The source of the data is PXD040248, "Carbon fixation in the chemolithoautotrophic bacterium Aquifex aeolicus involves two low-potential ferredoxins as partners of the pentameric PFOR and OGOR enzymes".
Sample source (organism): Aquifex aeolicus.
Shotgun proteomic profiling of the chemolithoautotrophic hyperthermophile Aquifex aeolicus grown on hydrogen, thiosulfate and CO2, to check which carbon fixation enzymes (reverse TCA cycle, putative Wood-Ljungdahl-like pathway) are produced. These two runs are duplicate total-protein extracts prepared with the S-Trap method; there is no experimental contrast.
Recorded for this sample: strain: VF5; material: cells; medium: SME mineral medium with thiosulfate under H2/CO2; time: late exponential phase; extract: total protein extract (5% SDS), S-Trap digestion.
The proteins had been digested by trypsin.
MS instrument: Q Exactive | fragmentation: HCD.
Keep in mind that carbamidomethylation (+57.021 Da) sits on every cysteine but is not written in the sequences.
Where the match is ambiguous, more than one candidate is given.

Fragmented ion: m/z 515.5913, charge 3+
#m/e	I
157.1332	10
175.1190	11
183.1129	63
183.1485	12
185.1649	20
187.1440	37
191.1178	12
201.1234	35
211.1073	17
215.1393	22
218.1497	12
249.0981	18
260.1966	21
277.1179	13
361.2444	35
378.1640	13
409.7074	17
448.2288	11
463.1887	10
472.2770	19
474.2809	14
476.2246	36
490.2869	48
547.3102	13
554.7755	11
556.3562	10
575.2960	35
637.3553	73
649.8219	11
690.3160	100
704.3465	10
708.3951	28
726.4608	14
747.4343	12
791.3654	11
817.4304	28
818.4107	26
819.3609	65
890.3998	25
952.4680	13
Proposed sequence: EVQHVDEAFETLK, probability 99%
Molecular formula: C68H105N17O24
Calculated mass: 1543.7518 Da
Cleavages seen: 6 of 12
Source protein: CoA-binding domain-containing protein (aq_1869, O67717)
Position in protein: 3-15
Observed mass: 1543.752 Da
Specificity: one end was not made by the enzyme
Order not fixed by the main ion series: E1-V5, D6-E7, L12-K13
Explained peaks: 187.14 is TL-CO internal, 201.12 is a2, 211.11 is b2-H2O, 215.14 is TL internal, 260.20 is y2, 277.12 is FE internal, 361.24 is y3, 378.16 is FET internal, 472.28 is y4-H2O, 476.22 is b4-H2O, 490.29 is y4, 575.30 is b5-H2O, 637.36 is y5, 649.82 is y11-H2O 2+, 690.32 is b6-H2O, 708.40 is y6, 819.36 is b7-H2O, 890.40 is b8-H2O, 952.47 is y8